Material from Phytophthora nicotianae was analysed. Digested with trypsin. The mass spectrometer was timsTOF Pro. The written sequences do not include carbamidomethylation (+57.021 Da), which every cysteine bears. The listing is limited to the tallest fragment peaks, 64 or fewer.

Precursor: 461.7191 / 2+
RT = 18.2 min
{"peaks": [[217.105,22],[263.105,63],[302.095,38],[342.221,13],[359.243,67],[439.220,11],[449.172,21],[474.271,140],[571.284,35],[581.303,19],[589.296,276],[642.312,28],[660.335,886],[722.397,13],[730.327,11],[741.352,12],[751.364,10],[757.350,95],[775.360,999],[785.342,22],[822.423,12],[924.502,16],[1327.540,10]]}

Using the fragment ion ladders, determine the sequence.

Converting the precursor at m/z 461.7191 (2+) to neutral mass gives 921.424 Da.

y series read C-terminus first; origin at water plus a proton (19.018):
y 359.243: +340.225 = a gap, not read here
y 474.271: +115.028 = D
y 589.296: +115.025 = D
y 660.335: +71.039 = A
y 775.360: +115.025 = D
Taking the last y ion from MH+ leaves 147.07 = F

For the b series, read from the N-terminus and start from a proton (1.007):
b2 263.105: +262.098 = a mass that would fit D + F, or M + M
b 449.172: +186.067 = a mass that would fit W, or A + D, or E + G

Combined: FDADD<gap 340.225>. These steps give only the mass of each gap.

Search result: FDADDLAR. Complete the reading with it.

340.225 = LAR (calculated 340.222)
Total: 921.419 Da calculated, 921.424 Da from the precursor.

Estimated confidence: 98%
Marked peaks: 359.243 y3, 474.271 y4, 589.296 y5, 660.335 y6, 775.360 y7, 263.105 b2, 449.172 b4, 342.221 y3-17, 571.284 y5-18, 757.350 y7-18